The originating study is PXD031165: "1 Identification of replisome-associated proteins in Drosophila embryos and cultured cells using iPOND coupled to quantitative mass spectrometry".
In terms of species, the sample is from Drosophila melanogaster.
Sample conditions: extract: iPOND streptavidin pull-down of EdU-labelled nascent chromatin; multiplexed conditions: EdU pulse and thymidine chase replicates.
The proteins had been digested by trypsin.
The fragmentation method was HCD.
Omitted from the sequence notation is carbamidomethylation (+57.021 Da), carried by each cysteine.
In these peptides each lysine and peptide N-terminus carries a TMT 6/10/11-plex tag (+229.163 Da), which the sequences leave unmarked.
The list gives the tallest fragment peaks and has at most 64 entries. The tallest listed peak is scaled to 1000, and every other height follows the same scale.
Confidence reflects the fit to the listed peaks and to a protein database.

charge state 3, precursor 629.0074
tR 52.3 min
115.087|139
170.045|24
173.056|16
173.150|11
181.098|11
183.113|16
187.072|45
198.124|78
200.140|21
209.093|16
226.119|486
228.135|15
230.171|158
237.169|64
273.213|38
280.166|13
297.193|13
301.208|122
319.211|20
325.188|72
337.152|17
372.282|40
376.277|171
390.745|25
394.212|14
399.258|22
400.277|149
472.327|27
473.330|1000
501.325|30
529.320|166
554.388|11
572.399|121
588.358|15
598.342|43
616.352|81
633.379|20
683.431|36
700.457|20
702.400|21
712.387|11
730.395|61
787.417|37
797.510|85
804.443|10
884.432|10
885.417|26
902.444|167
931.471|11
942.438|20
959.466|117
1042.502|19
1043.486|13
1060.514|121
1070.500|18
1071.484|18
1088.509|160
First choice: AVESNGDGEPQVPK 0.99
Formula: C75[13C]8H135N19[15N]2O28
Calculated monoisotopic mass: 1883.9995 Da
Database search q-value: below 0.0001
Source protein: Chromosomal protein D1 (D1, P22058)
Taxon: Drosophila melanogaster
Ion assignments: {"473.330": "y2", "226.119": "internal PQ", "376.277": "y1", "902.444": "b7", "529.320": "b3", "1088.509": "b9", "230.171": "tag ion", "400.277": "b2", "301.208": "b1", "572.399": "y3", "1060.514": "a9", "959.466": "b8", "797.510": "y5", "616.352": "b4", "198.124": "internal PQ-28", "325.188": "internal PQV", "237.169": "y2^2", "730.395": "b5", "187.072": "internal GE", "598.342": "b4-18", "372.282": "a2", "273.213": "a1", "787.417": "b6", "683.431": "y4-17", "501.325": "a3", "885.417": "b7-17", "390.745": "y5-17^2", "399.258": "y5^2", "200.140": "internal QV-28", "702.400": "a5", "700.457": "y4", "942.438": "b8-17", "1071.484": "b9-17", "1070.500": "b9-18", "173.056": "internal GD", "228.135": "internal QV", "588.358": "a4", "931.471": "a8", "554.388": "y3-18", "712.387": "b5-18", "884.432": "b7-18"}